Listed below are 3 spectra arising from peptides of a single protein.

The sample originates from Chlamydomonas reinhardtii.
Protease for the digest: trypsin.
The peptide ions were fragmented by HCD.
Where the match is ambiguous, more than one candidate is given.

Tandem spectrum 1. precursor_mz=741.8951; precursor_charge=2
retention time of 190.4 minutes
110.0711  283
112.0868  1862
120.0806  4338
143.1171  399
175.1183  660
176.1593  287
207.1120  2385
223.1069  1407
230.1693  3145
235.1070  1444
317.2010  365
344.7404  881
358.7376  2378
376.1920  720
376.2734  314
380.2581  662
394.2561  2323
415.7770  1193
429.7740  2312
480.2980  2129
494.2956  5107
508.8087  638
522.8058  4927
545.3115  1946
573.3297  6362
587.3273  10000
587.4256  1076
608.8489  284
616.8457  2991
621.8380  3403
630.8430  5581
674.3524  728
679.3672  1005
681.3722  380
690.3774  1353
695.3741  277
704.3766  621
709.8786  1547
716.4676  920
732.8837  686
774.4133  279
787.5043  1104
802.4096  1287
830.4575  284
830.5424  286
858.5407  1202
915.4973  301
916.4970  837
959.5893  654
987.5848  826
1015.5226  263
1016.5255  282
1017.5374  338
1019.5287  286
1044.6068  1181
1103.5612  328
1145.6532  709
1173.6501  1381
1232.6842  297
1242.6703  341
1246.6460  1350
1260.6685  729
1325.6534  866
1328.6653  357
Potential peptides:
1. (+229.16)-K(+229.16)EAAEGESFG (prob. 99%)
Fragment annotation:
120.08	Imm-F
207.11	int(SF-CO)
223.11	y2
230.17	cleaved tag
235.11	int(SF)
494.30	b5²⁺
522.81	b6²⁺
587.33	b7²⁺
587.43	b1
621.84	b8-H2O²⁺
630.84	b8²⁺
695.37	b9-H2O²⁺
704.38	b9²⁺
716.47	b2
732.88	precursor-H2O²⁺
787.50	b3
830.54	a4
858.54	b4
959.59	a5
987.58	b5
1044.61	b6
1145.65	a7
1173.65	b7
1232.68	a8
1242.67	b8-H2O
1260.67	b8

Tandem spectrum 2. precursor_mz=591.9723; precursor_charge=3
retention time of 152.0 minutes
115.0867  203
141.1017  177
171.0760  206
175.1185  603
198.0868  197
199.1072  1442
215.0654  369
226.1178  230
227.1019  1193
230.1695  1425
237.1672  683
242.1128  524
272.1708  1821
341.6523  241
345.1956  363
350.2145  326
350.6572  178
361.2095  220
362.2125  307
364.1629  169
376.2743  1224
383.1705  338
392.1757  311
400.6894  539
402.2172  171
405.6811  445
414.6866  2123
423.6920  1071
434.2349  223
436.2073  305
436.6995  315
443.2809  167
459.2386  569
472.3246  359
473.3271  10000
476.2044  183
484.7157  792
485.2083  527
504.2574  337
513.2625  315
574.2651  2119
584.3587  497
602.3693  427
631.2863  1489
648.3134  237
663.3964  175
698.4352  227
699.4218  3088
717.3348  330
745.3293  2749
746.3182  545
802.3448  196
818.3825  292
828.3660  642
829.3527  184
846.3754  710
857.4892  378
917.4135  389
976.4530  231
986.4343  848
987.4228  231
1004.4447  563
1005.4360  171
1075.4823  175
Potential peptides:
1. (+229.16)-DGGDGNTASAPQ(+0.98)PK(+229.16) (prob. 99%)
Fragment annotation:
199.11	int(PQ(+0.98)-CO)
227.10	int(PQ(+0.98))
230.17	cleaved tag
237.17	y2²⁺
345.20	b1
350.21	y4²⁺
376.27	y1
402.22	b2
459.24	b3
473.33	y2
574.27	b4
584.36	y3-H2O
602.37	y3
631.29	b5
699.42	y4
717.33	a6
745.33	b6
818.38	a7
828.37	b7-H2O
829.35	b7-NH3
846.38	b7
857.49	y6
917.41	b8
976.45	a9
986.43	b9-H2O
987.42	b9-NH3
1004.44	b9
1075.48	b10

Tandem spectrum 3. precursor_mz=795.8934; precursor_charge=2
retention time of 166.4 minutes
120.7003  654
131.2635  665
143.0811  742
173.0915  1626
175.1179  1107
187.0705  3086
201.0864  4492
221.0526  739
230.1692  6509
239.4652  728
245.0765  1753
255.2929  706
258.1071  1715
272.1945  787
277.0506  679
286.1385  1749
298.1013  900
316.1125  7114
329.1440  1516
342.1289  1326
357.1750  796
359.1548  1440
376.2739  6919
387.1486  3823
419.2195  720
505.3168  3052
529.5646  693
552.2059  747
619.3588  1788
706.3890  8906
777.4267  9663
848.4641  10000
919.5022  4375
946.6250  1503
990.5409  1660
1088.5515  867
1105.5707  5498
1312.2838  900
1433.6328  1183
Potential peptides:
1. AEDAVDAAAASNEK(+229.16) (prob. 99%)
Fragment annotation:
143.08	int(AA)
173.09	a2
187.07	int(DA)
201.09	b2
230.17	cleaved tag
245.08	int(ED)
258.11	int(DAA)
286.14	int(DAV)
298.10	b3-H2O
316.11	b3
329.14	int(DAAA)
357.18	int(AVDA)
359.15	a4
376.27	y1
387.15	b4
505.32	y2
619.36	y3
706.39	y4
777.43	y5
848.46	y6
919.50	y7
990.54	y8
1105.57	y9

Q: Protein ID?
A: Fungal lipase-type domain-containing protein (CHLRE_09g390615v5, A0A2K3DE56).

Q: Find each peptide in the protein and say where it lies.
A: DGGDGNTASAPQPK (11-24), KEAAEGESFG (25-34), AEDAVDAAAASNEK (405-418).

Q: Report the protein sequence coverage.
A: The coverage comes to 38 of 483 residues, or 8%.